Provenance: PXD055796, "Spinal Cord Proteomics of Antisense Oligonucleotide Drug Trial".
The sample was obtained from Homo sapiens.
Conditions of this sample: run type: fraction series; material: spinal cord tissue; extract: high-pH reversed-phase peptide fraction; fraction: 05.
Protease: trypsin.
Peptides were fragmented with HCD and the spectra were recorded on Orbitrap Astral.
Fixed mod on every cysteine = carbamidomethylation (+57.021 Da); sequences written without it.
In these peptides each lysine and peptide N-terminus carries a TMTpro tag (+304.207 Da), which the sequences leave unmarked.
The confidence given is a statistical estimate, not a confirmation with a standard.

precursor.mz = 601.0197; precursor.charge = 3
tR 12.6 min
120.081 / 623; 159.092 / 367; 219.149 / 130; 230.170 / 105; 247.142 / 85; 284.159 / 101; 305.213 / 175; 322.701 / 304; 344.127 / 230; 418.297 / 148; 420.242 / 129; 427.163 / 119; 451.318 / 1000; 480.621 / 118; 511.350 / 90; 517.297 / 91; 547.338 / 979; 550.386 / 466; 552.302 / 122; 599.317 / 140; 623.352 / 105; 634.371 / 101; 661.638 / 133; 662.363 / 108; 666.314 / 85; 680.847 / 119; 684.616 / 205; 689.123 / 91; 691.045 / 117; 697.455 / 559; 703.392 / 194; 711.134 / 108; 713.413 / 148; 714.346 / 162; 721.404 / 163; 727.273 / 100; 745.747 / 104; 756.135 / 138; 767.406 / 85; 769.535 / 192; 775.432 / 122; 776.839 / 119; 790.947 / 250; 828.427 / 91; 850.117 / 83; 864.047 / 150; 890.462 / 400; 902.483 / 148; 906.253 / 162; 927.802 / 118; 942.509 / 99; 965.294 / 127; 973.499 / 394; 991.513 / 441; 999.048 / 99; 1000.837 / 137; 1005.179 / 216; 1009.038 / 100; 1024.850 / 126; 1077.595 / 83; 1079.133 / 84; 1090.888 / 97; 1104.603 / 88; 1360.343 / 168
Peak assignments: 451.318 is y1 +K, 550.386 is y2 +V, 697.455 is y3 +F, 418.297 is b1 +L, 547.338 is b2 +E, 775.432 is b4 +PM, 890.462 is b5 +D, 991.513 is b6 +T, 973.499 is b6-18, 219.149 is FV-28 internal, 247.142 is FV internal, 344.127 is PMD internal, 120.081 is imm F, 305.213 is intact tag
Match: LEPMDTIFVK (prob. 99%)
Precursor mass error: +1.1 ppm
Matched intensity: 46%
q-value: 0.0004